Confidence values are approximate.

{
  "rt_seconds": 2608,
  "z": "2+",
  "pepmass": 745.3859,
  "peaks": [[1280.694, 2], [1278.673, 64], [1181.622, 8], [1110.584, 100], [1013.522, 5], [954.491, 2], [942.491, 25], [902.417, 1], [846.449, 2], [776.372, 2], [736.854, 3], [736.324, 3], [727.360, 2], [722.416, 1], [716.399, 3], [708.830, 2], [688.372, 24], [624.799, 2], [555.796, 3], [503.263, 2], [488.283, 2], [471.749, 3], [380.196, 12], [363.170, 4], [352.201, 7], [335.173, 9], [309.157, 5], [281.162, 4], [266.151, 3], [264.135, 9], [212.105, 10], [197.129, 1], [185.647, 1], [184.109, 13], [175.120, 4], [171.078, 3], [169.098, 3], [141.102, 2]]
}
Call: [Carbamidomethyl]-GPPAPAPEVEELAR 0.80
Precursor neutral mass: 1488.757 Da
Assigned peaks:
- 141.102: internal PA-CO
- 169.098: internal PA
- 175.120: y1
- 184.109: a2
- 212.105: b2
- 266.151: internal PPA
- 281.162: a3
- 309.157: b3
- 352.201: a4
- 380.196: b4
- 471.749: y8++
- 488.283: y4
- 555.796: y10++
- 688.372: y13++
- 716.399: y6
- 942.491: y8
- 1013.522: y9
- 1110.584: y10
- 1181.622: y11
- 1278.673: y12

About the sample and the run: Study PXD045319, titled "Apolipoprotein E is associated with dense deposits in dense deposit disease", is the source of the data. Species of origin: Homo sapiens. Conditions of this sample: material: laser-microdissected glomeruli (FFPE kidney biopsy); clinical group: dense deposit disease. Cleavage enzyme: trypsin.